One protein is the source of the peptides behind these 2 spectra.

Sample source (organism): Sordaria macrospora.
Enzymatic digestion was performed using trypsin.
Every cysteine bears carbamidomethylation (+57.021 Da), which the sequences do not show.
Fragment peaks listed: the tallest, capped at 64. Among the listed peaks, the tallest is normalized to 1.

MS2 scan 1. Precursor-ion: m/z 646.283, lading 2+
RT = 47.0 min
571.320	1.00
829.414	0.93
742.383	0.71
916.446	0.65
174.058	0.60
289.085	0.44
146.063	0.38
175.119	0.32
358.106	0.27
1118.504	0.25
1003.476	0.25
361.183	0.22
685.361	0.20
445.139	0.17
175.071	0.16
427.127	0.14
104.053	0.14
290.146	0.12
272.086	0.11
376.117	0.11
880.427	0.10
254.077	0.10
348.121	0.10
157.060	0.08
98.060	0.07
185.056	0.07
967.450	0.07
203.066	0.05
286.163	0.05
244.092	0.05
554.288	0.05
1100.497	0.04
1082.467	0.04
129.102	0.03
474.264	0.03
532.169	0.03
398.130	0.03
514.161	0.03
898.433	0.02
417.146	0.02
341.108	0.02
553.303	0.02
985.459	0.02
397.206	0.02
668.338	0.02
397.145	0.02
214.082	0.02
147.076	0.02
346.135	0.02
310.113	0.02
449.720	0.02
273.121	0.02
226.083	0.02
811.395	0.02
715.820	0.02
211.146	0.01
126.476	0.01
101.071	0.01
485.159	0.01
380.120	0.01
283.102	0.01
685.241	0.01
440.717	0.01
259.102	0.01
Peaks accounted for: 175.12 (y1 +R), 290.15 (y2 +D), 361.18 (y3 +A), 474.26 (y4 +L), 571.32 (y5 +P), 685.36 (y6 +N), 742.38 (y7 +G), 829.41 (y8 +S), 916.45 (y9 +S), 1003.48 (y10 +S), 1118.50 (y11 +D), 174.06 (b1 +(ac)-M), 289.09 (b2 +D), 376.12 (b3 +S), 273.12 (y2-NH3), 553.30 (y5-H2O), 554.29 (y5-NH3), 668.34 (y6-NH3), 898.43 (y9-H2O), 449.72 (y9-H2O++), 985.46 (y10-H2O), 1100.50 (y11-H2O), 358.11 (b3-H2O), 445.14 (b4-H2O), 532.17 (b5-H2O), 146.06 (a1), 348.12 (a3), 147.08 (internal SS-CO), 157.06 (internal SS-H2O), 175.07 (internal SS), 185.06 (internal DS-H2O), 203.07 (internal DS), 259.10 (internal SGN), 346.14 (internal SSGN), 397.21 (internal PLAD), 104.05 (immonium M)
Best match: (ac)-MDSSSGNPLADR (prob. 99%)

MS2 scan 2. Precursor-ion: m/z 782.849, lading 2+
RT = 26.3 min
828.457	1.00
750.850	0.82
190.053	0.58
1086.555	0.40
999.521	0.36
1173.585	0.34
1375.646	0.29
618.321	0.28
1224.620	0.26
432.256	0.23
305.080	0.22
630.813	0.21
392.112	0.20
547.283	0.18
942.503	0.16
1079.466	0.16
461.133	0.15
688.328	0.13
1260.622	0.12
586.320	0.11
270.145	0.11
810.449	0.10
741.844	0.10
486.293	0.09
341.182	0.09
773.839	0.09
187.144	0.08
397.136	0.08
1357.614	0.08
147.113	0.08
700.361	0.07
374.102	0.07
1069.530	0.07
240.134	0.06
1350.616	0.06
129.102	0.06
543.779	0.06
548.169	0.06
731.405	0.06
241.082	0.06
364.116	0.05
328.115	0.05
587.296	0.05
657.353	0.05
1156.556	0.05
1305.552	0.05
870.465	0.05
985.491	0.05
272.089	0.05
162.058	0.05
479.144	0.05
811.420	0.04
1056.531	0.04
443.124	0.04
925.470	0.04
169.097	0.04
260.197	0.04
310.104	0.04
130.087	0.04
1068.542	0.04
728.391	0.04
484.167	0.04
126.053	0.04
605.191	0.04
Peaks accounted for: 147.11 (y1 +K), 432.26 (y3 +RE), 547.28 (y4 +D), 618.32 (y5 +A), 731.41 (y6 +L), 828.46 (y7 +P), 942.50 (y8 +N), 999.52 (y9 +G), 1086.56 (y10 +S), 543.78 (y10++), 1173.59 (y11 +S), 587.30 (y11++), 1260.62 (y12 +S), 630.81 (y12++), 1375.65 (y13 +D), 688.33 (y13++), 190.05 (b1 +(ac)-M(ox)), 305.08 (b2 +D), 392.11 (b3 +S), 479.14 (b4 +S), 129.10 (y1-H2O), 130.09 (y1-NH3), 810.45 (y7-H2O), 925.47 (y8-NH3), 1068.54 (y10-H2O), 1069.53 (y10-NH3), 1156.56 (y11-NH3), 241.08 (b2-CH4SO), 328.12 (b3-CH4SO), 374.10 (b3-H2O), 461.13 (b4-H2O), 548.17 (b5-H2O), 605.19 (b6-H2O), 162.06 (a1), 364.12 (a3), 750.85 (precursor-CH4SO++), 773.84 (precursor-H2O++)
Best match: (ac)-M(ox)DSSSGNPLADREK (prob. 99%)

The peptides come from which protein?
Uncharacterized protein (SMACR_05899, A0A8S8ZU42).

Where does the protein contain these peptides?
MDSSSGNPLADR (1-12), MDSSSGNPLADREK (1-14).

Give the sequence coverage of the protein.
Of 73 residues, they cover 14 (19%).